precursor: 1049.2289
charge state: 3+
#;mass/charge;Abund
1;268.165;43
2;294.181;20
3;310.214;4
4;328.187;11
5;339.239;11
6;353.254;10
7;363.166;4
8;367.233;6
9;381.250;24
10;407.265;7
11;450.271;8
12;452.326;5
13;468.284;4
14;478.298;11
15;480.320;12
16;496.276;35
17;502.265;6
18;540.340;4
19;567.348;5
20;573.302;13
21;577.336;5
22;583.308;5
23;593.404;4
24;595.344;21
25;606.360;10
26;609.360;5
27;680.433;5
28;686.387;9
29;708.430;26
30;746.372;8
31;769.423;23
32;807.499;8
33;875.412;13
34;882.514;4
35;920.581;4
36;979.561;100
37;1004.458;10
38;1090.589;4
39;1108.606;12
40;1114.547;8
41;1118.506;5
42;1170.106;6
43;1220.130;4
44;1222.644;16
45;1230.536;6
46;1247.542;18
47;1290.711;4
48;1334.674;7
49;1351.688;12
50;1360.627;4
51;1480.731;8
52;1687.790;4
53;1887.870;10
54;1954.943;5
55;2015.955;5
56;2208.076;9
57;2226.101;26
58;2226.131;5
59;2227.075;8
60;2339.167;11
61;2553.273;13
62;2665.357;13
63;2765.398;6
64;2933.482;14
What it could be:
1) VLPAVLDVLPLKEDYEENEPIYQAIFK [99%]
Modified residues: none
Molecular formula: C148H229N31O44
Calculated monoisotopic mass: 3144.6635 Da
Precursor mass error: +0.4 ppm
Bonds covered: 21 of 26
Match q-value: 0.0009
Identified fragments:
| m/z | ion |
|---|---|
| 979.56 | y8 |
| 268.17 | int PAV |
| 496.28 | int PAVLD |
| 708.43 | b7 |
| 2226.10 | y18 |
| 381.25 | b4 |
| 769.42 | y6 |
| 595.34 | int PAVLDV |
| 294.18 | y2 |
| 1222.64 | y10 |
| 2933.48 | y25 |
| 573.30 | int PIYQA |
| 2553.27 | y21 |
| 480.32 | b5 |
| 1351.69 | y11 |
| 1108.61 | y9 |
| 339.24 | int PLK |
| 2339.17 | y19 |
| 478.30 | y4 |
| 328.19 | int VLD |
| 606.36 | y5 |
| 353.25 | a4 |
| 1887.87 | y15 |
| 2208.08 | y18-H2O |
| 686.39 | int PIYQAI |
| 807.50 | b8 |
| 746.37 | int PLKEDY |
| 1480.73 | y12 |
| 407.27 | y3 |
| 1334.67 | b23 2+ |
| 2765.40 | y23 |
| 1170.11 | y19 2+ |
| 502.27 | int PIYQ |
| 680.43 | a7 |
| 2015.96 | y16 |
| 452.33 | a5 |
| 583.31 | int PLKED |
| 363.17 | int YQA |
| 882.51 | y7 |
| 593.40 | b6 |
| 920.58 | b9 |
| 310.21 | b3 |
| 1090.59 | y9-H2O |
| 468.28 | int PLKE |

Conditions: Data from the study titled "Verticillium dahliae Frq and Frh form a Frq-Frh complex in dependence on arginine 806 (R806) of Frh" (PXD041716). The material is from Verticillium dahliae JR2. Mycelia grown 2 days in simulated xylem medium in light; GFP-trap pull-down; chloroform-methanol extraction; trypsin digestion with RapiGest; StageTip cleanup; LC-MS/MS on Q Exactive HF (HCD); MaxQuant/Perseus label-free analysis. Sample conditions: strain: JR2; material: mycelium; medium: simulated xylem medium; time: 2 days; extract: GFP pull-down eluate. Cleavage enzyme: trypsin. For these measurements the instrument was Q Exactive HF. Charge deconvolution was applied to those fragments whose charge was readable.